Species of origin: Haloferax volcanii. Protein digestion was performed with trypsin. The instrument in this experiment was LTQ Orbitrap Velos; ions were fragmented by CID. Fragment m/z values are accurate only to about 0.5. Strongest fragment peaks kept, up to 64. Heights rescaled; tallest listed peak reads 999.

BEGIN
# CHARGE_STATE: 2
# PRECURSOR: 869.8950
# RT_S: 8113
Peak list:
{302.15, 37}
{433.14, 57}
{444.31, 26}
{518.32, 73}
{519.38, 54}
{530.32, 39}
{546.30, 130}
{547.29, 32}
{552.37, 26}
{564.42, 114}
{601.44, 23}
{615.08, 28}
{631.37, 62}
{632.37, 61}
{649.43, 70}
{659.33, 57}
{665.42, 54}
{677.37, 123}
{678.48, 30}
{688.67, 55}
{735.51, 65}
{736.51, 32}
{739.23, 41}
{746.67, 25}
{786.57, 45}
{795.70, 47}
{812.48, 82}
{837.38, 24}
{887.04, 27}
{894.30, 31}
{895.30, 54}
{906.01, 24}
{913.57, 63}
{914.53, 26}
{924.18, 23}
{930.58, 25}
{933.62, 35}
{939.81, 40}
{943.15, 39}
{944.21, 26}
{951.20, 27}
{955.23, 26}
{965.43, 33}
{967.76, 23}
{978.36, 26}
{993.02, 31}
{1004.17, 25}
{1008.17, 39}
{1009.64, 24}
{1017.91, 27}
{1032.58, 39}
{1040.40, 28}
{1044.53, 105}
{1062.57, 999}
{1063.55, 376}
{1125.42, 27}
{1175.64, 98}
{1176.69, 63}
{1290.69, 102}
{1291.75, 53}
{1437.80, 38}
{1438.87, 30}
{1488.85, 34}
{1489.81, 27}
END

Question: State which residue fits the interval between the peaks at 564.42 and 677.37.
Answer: Subtraction gives 112.95, which matches the residue mass of leucine or isoleucine (L/I) (113.08).

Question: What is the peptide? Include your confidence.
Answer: MGLFDIPDDSHLFTM (prob. 99%)

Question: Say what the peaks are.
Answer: 302.15 b_3+; 546.30 b_5-H2O+; 564.42 b_5+; 649.43 a_6+; 659.33 b_6-H2O+; 677.37 b_6+; 678.48 b_6+ iso1; 735.51 y_6+; 736.51 y_6+ iso1; 965.43 y_8+; 1044.53 y_9-H2O+; 1062.57 y_9+; 1063.55 y_9+ iso1; 1175.64 y_10+; 1176.69 y_10+ iso1; 1290.69 y_11+; 1291.75 y_11+ iso1; 1437.80 y_12+; 1438.87 y_12+ iso1; 1488.85 b_13+; 1489.81 b_13+ iso1

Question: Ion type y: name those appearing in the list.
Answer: y6, y8, y9, y10, y11 and y12.

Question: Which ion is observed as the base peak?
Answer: m/z 1062.57 is identified as y_9+, representing the last 9 residues (PDDSHLFTM), charge 1+.

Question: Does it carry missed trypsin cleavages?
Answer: Zero missed sites.

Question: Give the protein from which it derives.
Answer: DUF357 domain-containing protein (FQA18_16700, A0A558G503), residues 80 to 94.